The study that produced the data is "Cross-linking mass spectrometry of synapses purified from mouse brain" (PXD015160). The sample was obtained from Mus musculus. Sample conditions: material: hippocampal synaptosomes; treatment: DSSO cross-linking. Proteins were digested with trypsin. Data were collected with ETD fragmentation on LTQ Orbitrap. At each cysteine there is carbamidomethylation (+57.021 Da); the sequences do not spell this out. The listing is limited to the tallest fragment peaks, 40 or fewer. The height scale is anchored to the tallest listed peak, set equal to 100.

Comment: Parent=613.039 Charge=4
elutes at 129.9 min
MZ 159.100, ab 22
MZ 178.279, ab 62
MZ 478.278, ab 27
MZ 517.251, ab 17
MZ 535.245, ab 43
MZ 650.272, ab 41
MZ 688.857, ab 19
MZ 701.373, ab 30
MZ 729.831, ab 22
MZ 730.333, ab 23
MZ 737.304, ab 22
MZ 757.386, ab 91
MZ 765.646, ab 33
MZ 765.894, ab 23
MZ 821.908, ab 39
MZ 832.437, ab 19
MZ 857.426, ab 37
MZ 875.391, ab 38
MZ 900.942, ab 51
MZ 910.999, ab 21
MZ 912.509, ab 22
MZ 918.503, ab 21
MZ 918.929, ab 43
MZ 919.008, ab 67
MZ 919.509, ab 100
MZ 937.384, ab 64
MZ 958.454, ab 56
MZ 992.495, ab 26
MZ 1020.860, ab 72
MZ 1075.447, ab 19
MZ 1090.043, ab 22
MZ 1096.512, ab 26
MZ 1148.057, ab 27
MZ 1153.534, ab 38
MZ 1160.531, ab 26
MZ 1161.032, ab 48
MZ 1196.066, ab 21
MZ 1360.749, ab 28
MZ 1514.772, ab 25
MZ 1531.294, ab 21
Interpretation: AGNWAAIYQDIRHEASDFPCK (secure, 99%)
PTMs: only the fixed ones
Formula: C108H157N31O33S
Calculated mass: 2448.1281 Da
Matched intensity: 49%
Cleavages seen: 10 of 20
Source protein: Tyrosine-protein phosphatase non-receptor type 1 (Ptpn1, P35821)
Organism: Mus musculus
Neutral mass: 2448.127 Da
Order taken from the database: A1-A5, A6-I7, Y8-Q9, D10-R12, F18-C20
Peak labels: 535.245 -> z4 | 650.272 -> z5 | 737.304 -> z6 | 937.384 -> z8 | 729.831 -> z12++ | 875.391 -> z14++ | 517.251 -> c5 | 701.373 -> c7 | 992.495 -> c9 | 688.857 -> c12++ | 757.386 -> c13++ | 821.908 -> c14++ | 857.426 -> c15++ | 900.942 -> c16++ | 958.454 -> c17++ | 1160.531 -> c20++ | 1075.447 -> z9+H | 730.333 -> z12++ iso1 | 1161.032 -> c20++ iso1